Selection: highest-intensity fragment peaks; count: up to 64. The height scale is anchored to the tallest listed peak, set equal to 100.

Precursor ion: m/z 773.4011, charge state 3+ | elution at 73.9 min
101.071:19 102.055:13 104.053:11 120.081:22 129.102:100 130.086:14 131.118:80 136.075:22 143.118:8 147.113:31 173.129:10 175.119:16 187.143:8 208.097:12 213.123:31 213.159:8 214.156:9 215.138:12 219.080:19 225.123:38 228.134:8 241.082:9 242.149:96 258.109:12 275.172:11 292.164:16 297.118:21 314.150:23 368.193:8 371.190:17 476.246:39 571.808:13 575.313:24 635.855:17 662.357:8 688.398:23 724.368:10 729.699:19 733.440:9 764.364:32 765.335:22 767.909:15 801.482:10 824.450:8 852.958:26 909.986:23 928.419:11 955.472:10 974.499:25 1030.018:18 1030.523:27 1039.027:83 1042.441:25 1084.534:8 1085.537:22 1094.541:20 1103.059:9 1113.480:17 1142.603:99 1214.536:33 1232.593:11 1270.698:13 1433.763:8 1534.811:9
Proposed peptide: LQEENGLTYKPDEILVSNGAK
P(correct): 99%
PTMs: none; Monoisotopic mass: 2317.1802 Da; Explained intensity: 64%; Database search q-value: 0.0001; Neutral mass: 2317.181 Da; Order taken from the database: P11-E13, S17-N18, G19-A20
Peak labels: 101.071 = immonium Q; 102.055 = immonium E; 129.102 = y1-H2O; 130.086 = y1-NH3; 136.075 = immonium Y; 147.113 = y1; 187.143 = internal LT-CO; 213.159 = internal LV; 214.156 = a2; 215.138 = internal LT; 225.123 = b2-NH3; 242.149 = b2; 258.109 = internal QE; 275.172 = y3; 292.164 = internal YK; 371.190 = b3; 476.246 = y5; 571.808 = y11 2+; 575.313 = y6; 635.855 = y12 2+; 688.398 = y7; 767.909 = y14 2+; 801.482 = y8; 824.450 = y15 2+; 852.958 = y16 2+; 909.986 = y17 2+; 974.499 = y18 2+; 1030.018 = y19-H2O 2+; 1030.523 = y19-H2O 2+ M+1; 1039.027 = y19 2+; 1094.541 = y20-NH3 2+; 1103.059 = y20 2+; 1142.603 = y11; 1270.698 = y12; 1433.763 = y13; 1534.811 = y14

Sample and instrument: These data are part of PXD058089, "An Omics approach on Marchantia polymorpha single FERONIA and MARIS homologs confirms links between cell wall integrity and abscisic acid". Origin (species): Marchantia polymorpha. Sample conditions: run type: fraction series; material: thallus with rhizoids; pooled conditions: Tak-1, Tak-2, Mpfer-1, Mpmri-1; extract: strong cation exchange fractionation; fraction: SCX fraction 7. The protease here was trypsin. Precursors were fragmented using HCD; instrument: Q Exactive Plus.